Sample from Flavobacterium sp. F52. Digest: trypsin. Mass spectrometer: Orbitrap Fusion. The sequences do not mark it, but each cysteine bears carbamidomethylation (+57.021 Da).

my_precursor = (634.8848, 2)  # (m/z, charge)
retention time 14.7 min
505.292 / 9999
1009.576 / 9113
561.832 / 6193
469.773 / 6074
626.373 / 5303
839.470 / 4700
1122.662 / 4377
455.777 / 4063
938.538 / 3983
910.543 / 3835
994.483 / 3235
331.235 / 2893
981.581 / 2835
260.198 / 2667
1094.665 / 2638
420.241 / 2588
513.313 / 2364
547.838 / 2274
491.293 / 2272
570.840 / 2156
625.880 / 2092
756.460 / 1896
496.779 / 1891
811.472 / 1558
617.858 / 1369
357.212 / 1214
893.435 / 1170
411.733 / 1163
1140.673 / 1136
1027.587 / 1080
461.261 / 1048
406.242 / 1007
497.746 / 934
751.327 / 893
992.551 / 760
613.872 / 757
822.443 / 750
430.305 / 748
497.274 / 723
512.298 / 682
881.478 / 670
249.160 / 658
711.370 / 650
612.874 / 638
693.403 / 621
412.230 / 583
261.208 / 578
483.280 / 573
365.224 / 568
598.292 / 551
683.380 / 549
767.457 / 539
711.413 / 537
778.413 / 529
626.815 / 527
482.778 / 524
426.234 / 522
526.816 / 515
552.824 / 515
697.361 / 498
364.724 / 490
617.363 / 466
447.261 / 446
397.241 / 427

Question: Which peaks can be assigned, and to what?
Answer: 505.292 (b9^2), 1009.576 (b9), 561.832 (b10^2), 469.773 (b8^2), 626.373 (p-NH3^2), 839.470 (b7), 1122.662 (b10), 938.538 (b8), 910.543 (a8), 331.235 (y3), 981.581 (a9), 260.198 (y2), 1094.665 (a10), 420.241 (b7^2), 513.313 (b4), 570.840 (y10^2), 625.880 (p-H2O^2), 756.460 (y7), 496.779 (b9-NH3^2), 811.472 (a7), 357.212 (b3), 1140.673 (y10), 1027.587 (y9), 461.261 (b8-NH3^2), 992.551 (b9-NH3), 822.443 (b7-NH3), 430.305 (y4), 497.274 (int(PTQVA)), 693.403 (b6-H2O), 711.413 (b6), 426.234 (int(PTQV)), 552.824 (b10-H2O^2)

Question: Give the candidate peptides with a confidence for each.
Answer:
1. KLDRPTQVALK	very strong, 99%